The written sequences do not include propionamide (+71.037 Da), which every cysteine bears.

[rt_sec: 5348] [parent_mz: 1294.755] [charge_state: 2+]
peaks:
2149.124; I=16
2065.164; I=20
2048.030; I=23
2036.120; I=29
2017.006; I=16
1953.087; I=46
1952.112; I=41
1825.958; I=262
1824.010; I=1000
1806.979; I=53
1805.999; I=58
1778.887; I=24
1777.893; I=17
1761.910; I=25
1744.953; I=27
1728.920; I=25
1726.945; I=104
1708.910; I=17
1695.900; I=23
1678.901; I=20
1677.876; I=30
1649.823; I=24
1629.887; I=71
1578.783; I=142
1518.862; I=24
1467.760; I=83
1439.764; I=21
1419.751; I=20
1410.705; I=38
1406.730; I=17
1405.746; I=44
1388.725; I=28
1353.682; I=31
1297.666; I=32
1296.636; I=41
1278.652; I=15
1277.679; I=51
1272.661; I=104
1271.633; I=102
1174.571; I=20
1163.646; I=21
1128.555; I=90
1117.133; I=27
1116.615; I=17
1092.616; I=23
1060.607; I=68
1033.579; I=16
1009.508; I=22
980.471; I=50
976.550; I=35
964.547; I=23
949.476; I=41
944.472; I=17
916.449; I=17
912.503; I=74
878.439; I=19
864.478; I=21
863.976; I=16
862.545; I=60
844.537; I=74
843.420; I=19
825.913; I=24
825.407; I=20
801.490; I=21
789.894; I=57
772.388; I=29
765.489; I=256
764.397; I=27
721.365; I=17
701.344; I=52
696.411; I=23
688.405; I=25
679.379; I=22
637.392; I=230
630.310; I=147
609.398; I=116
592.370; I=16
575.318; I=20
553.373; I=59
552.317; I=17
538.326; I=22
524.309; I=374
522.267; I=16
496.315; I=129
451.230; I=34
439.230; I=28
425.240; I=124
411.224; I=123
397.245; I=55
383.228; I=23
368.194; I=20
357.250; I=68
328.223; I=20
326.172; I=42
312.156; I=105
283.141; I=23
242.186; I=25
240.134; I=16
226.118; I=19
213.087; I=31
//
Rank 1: LPDVVLKPPPLFPDTDYKPVPLK
Conf.: 90%
Mods: none; Elemental formula: C126H198N26O32; Calculated mass: 2587.4665 Da; Intensity explained: 59%; Backbone bonds with an ion: 12 of 22; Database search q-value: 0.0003; Protein: DNA-directed RNA polymerase III subunit RPC7 (POLR3G, O15318); Residues: 27-49; Measured neutral mass: 2587.495 Da
Annotated peaks: 213.087 -> internal-PD, 242.186 -> y2-H2O, 312.156 -> internal-PDV, 326.172 -> b3, 357.250 -> y3, 397.245 -> a4, 411.224 -> internal-PDVV, 425.240 -> b4, 496.315 -> a5, 524.309 -> b5, 552.317 -> internal-PPPLF, 553.373 -> y5, 609.398 -> a6, 637.392 -> b6, 765.489 -> b7, 844.537 -> y7, 862.545 -> b8, 863.976 -> y15++, 864.478 -> y15++ M+1, 912.503 -> y16++, 976.550 -> y17++, 1060.607 -> y9, 1116.615 -> b20++, 1419.751 -> y12, 1629.887 -> y14, 1726.945 -> y15, 1744.953 -> b16, 1805.999 -> y16-H2O, 1806.979 -> y16-NH3, 1824.010 -> y16, 1952.112 -> y17, 2036.120 -> b18, 2065.164 -> y18

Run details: Sample organism: Homo sapiens. Conditions of this sample: material: anti-Flag immunoprecipitate from whole-cell lysate; extract: Flag affinity pull-down, SDS-PAGE gel bands. Protease used: trypsin. Fragment spectra were generated by HCD and measured on Q Exactive HF.